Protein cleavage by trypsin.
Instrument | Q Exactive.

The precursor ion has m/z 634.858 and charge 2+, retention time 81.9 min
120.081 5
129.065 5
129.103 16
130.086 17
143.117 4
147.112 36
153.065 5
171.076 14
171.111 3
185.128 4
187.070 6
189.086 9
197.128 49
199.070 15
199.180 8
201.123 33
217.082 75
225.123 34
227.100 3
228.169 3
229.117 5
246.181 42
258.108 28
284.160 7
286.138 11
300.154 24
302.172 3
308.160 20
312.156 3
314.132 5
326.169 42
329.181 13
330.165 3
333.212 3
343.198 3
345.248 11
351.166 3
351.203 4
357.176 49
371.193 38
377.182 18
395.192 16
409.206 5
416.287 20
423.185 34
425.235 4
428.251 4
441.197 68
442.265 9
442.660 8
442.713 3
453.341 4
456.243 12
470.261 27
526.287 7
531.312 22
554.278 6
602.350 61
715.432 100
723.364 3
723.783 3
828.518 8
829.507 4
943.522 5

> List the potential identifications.
[Gln->pyro-Glu]-QITDIIADAVVK
Match confidence: firm

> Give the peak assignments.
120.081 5 none
129.065 5 none
129.103 16 y1-H2O+
130.086 17 y1-NH3+
143.117 4 int AV-CO
147.112 36 y1+
153.065 5 none
171.076 14 none
171.111 3 int AV
185.128 4 int IA
187.070 6 int AD
189.086 9 int TD-CO
197.128 49 a2+
199.070 15 int TD-H2O
199.180 8 none
201.123 33 int DI-CO
217.082 75 int TD
225.123 34 b2+
227.100 3 none
228.169 3 y2-H2O+
229.117 5 int DI
246.181 42 y2+
258.108 28 int ADA
284.160 7 none
286.138 11 int DAV
300.154 24 int IAD
302.172 3 none
308.160 20 b3-H2O+
312.156 3 int ITD-H2O
314.132 5 none
326.169 42 b3+
329.181 13 none
330.165 3 int ITD
333.212 3 none
343.198 3 none
345.248 11 y3+
351.166 3 none
351.203 4 none
357.176 49 int ADAV
371.193 38 int IADA
377.182 18 none
395.192 16 none
409.206 5 none
416.287 20 y4+
423.185 34 b4-H2O+
425.235 4 none
428.251 4 none
441.197 68 b4+
442.265 9 none
442.660 8 none
442.713 3 none
453.341 4 none
456.243 12 none
470.261 27 none
526.287 7 a5+
531.312 22 y5+
554.278 6 b5+
602.350 61 y6+
715.432 100 y7+
723.364 3 none
723.783 3 none
828.518 8 y8+
829.507 4 none
943.522 5 none

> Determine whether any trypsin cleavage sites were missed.
No missed cleavages.

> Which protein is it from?
Pyrophosphate--fructose 6-phosphate 1-phosphotransferase (pfp, A0AA87TFM1, Treponema medium), residues 285 to 296.